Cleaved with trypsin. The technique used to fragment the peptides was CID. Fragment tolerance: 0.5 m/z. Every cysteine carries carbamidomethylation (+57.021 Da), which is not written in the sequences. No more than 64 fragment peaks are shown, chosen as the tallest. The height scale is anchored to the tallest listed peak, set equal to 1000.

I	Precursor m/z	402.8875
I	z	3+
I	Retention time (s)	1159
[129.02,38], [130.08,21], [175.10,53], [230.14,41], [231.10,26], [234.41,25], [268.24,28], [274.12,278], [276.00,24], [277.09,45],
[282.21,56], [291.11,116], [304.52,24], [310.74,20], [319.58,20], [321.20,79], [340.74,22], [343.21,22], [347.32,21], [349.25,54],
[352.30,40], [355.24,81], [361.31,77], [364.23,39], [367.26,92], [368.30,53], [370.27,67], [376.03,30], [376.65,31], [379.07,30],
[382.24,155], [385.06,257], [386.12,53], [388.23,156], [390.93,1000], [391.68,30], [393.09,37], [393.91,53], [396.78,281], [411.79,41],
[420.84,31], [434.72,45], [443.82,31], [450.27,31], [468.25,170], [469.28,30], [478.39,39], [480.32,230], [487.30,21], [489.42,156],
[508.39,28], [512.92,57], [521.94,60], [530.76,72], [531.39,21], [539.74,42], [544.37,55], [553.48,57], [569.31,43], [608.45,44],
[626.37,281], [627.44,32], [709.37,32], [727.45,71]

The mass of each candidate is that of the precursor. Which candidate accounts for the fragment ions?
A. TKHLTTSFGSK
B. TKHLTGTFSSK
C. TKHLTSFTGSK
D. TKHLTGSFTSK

The answer is B.

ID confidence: secure
Fragment assignments:
ion	m/z
b2	230.14
b5++	291.11
y3	321.20
b3-H2O	349.25
y7-H2O++	355.24
y7++	364.23
b3	367.26
b7++	370.27
b8++	443.82
y4-H2O	450.27
y4	468.25
y4 isotope	469.28
b4	480.32
b9++	487.30
y9++	489.42
y5	569.31
y6	626.37
y6 isotope	627.44
y7	727.45